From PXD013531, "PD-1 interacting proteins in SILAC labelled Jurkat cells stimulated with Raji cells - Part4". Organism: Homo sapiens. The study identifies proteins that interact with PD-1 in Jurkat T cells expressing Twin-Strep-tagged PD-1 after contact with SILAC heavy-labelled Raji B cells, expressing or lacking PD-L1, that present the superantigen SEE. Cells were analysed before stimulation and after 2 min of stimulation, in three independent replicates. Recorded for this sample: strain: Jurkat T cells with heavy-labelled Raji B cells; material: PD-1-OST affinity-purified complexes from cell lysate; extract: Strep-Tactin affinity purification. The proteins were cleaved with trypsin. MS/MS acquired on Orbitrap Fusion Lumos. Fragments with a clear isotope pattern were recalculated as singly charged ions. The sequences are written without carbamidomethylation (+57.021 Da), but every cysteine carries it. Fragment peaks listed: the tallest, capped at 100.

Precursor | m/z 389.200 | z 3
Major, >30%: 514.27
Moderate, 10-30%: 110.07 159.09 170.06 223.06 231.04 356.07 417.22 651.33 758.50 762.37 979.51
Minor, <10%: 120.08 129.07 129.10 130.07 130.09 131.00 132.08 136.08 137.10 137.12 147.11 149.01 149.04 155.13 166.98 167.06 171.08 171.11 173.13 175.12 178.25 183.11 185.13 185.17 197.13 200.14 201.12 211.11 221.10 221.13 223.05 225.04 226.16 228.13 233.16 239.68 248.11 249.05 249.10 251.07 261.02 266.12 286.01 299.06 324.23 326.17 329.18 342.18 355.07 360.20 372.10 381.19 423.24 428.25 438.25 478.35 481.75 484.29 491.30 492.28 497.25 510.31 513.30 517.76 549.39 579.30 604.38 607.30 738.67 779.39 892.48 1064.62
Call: WSIQHPGGQR
Reliability: 99%
Other contenders: -
Elemental formula: C51H76N18O14
Monoisotopic mass: 1164.5788 Da
Share of listed intensity explained: 48%
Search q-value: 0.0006
Protein match: Acyl-CoA 6-desaturase (FADS2, O95864)
Assignments:
  110.07 immonium H
  159.09 immonium W
  173.13 int. SI-CO
  175.12 y1
  183.11 int. SI-H2O
  201.12 int. SI
  266.12 int. QH
  326.17 y6²⁺
  329.18 int. SIQ
  360.20 y3
  417.22 y4
  481.75 y9-NH3²⁺
  497.25 b4-H2O
  514.27 y5
  651.33 y6
  762.37 y7-NH3
  779.39 y7
  892.48 y8
  979.51 y9